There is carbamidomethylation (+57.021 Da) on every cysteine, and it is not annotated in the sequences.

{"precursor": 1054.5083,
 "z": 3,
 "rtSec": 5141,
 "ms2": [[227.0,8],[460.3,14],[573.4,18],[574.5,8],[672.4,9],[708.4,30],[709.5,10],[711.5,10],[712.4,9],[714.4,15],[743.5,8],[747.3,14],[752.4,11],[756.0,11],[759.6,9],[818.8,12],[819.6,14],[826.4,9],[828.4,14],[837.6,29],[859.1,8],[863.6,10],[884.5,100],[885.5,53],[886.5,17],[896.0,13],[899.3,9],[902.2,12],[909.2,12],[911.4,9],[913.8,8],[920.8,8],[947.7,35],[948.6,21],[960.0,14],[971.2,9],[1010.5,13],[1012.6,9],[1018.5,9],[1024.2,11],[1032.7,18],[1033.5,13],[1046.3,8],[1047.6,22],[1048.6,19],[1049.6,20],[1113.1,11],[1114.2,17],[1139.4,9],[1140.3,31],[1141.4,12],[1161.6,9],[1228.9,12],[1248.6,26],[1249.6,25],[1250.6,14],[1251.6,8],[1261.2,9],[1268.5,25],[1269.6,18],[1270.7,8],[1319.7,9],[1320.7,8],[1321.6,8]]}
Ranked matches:
* ITPEPAVSNTEEPSTTSTASNYPDVLTRPS, 0.90
Mods: none
Theoretical neutral mass: 3160.5048 Da
Bond coverage: 11 of 29
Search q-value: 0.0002
Precursor neutral mass: 3160.503 Da
Peptide ends: one end was not made by the enzyme
Stretches of unproven order: I1-V7, S8-T10, P13-T18, P23-D24, T27-S30
Marked peaks:
884.5: y8
885.5: y8 isotope
947.7: y18 2+
708.4: b7
1248.6: y11
1268.5: b12
1249.6: y11 isotope
1047.6: y9
1269.6: b12 isotope
573.4: y5
460.3: y4
1010.5: b10
709.5: b7 isotope
672.4: y6
1139.4: b11 or b22 2+
1161.6: y10
1319.7: y12
1320.7: y12 isotope
574.5: y5 isotope

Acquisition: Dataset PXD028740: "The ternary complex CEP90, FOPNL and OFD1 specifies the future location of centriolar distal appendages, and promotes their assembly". The biological material was derived from Homo sapiens. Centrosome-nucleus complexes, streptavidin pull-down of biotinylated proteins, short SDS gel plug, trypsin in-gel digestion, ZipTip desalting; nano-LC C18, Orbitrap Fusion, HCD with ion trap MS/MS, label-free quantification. Conditions of this sample: strain: HEK293 Flp-In T-REx; material: centrosome-nucleus complexes; extract: streptavidin pull-down (BioID). The peptides come from proteins digested with trypsin. Fragmentation: CID; instrument: Orbitrap Fusion. MS2 resolution: low (0.5 m/z tolerance).